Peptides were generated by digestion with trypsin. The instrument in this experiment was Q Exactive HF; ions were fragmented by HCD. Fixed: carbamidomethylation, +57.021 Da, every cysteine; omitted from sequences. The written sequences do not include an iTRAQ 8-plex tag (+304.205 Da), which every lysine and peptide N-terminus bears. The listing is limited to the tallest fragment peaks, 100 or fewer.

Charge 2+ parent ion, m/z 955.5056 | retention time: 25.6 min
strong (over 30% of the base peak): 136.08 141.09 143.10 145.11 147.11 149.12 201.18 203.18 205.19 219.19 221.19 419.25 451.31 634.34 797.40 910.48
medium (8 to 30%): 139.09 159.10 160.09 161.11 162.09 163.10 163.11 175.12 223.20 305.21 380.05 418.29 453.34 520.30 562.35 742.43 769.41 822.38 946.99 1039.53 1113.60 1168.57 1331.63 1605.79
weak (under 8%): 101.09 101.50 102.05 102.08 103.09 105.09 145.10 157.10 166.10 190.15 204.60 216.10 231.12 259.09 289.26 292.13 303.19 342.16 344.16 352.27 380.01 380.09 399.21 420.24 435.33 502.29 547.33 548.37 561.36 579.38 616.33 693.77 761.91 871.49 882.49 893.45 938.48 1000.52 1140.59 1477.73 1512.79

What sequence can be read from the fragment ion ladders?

The precursor sits at m/z 955.5056 with charge 2+, so the neutral mass is 1908.997 Da.

Series: y; read from: C-terminus; start: water plus a proton (19.018):
y1 451.31: +432.29 = K(+304.21)
y2 579.38: +128.07 = Q
y3 742.43: +163.05 = Y
y4 871.49: +129.06 = E
y5 1000.52: +129.03 = E
y6 1113.60: +113.08 = L/I
Last y -> MH+ (whole peptide): 796.40 = an unresolved gap

b ladder as read from the N-terminus, with a proton (1.007) as the base:
b1 419.25: +418.24 = N with the terminal +304.21
b2 520.30: +101.05 = T
b3 634.34: +114.04 = N
b4 797.40: +163.06 = Y
b5 910.48: +113.08 = L/I
b6 1039.53: +129.05 = E
b7 1168.57: +129.04 = E
b8 1331.63: +163.06 = Y
Last b ion to MH+ minus water: 560.36 = a gap consistent with K(+304.21) + Q

The assignment is NTNYLEEYQK, and calculation gives its mass as 1909.004 Da. Telling L from I takes more than these masses.

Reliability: near certain, 99%
Identified fragments: E immonium (102.05), Y immonium (136.08), whole tag (305.21), b1 (419.25), y1 (451.31), b2-H2O (502.29), b2 (520.30), y2-H2O (561.36), y2-NH3 (562.35), y2 (579.38), b3-H2O (616.33), b3 (634.34), y3 (742.43), a4 (769.41), b4 (797.40), y4 (871.49), a5 (882.49), b5-NH3 (893.45), b5 (910.48), p-NH3^2 (946.99), y5 (1000.52), b6 (1039.53), y6 (1113.60), b7 (1168.57), b8 (1331.63)